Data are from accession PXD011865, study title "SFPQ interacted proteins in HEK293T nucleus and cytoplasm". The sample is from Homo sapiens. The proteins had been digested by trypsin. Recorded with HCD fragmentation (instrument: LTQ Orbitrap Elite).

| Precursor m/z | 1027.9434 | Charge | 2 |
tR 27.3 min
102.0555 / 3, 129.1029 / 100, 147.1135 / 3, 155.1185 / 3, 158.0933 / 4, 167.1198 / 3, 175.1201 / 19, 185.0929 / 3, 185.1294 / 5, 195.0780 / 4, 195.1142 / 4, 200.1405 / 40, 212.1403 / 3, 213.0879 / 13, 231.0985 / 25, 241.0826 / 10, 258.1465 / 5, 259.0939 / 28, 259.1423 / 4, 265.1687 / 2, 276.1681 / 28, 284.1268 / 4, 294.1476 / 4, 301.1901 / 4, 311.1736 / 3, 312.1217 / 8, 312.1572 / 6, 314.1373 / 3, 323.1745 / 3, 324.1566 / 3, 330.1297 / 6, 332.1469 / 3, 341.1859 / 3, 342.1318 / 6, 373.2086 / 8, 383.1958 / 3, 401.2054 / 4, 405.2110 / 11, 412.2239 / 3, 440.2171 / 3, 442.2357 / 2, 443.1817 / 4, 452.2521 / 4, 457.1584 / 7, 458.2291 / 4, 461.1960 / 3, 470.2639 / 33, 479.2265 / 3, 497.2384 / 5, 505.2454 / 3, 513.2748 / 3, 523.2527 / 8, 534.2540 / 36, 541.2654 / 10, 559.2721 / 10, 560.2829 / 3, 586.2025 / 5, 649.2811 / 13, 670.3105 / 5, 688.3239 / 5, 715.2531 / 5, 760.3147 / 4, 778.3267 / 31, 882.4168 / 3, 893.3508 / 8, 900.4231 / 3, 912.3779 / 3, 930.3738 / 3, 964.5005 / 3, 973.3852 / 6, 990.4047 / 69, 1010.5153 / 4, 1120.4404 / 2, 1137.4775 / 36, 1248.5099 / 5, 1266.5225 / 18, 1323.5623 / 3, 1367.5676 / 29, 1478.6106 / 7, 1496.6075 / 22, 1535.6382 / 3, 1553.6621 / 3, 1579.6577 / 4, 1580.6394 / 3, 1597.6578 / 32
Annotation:
y(1) +R: 175.1201
y(2) +T: 276.1681
y(3) +E: 405.2110
y(4) +E: 534.2540
y(5) +D: 649.2811
y(6) +E: 778.3267
y(7) +D: 893.3508
y(8) +P: 990.4047
y(9) +F: 1137.4775
y(10) +E: 1266.5225
y(11) +T: 1367.5676
y(12) +E: 1496.6075
y(13) +T: 1597.6578
b(2) +EE: 259.0939
b(3) +A: 330.1297
b(4) +K: 458.2291
b(5) +T: 559.2721
b(6) +E: 688.3239
y(1)-NH3: 158.0933
y(2)-NH3: 259.1423
y(6)-H2O: 760.3147
y(8)-NH3: 973.3852
y(9)-NH3: 1120.4404
y(10)-H2O: 1248.5099
y(12)-H2O: 1478.6106
y(13)-H2O: 1579.6577
y(13)-NH3: 1580.6394
b(2)-H2O: 241.0826
b(3)-H2O: 312.1217
b(4)-H2O: 440.2171
b(5)-H2O: 541.2654
b(6)-H2O: 670.3105
a(1): 102.0555
a(2): 231.0985
int. PD-CO: 185.0929
int. AK: 200.1405
int. PD: 213.0879
int. AKT: 301.1901
int. TET-H2O: 314.1373
int. TET: 332.1469
int. PDE: 342.1318
int. PDED: 457.1584
int. PDEDE: 586.2025
Top candidate: EEAKTETEFPDEDEETR
Reliability: very strong, 99%
Other possibilities: none in contention
Modifications: none
Calculated mass: 2053.8600 Da
Mass error: +6.0 ppm
Cleavages seen: 15 of 16
Species: Homo sapiens
Measured neutral mass: 2053.872 Da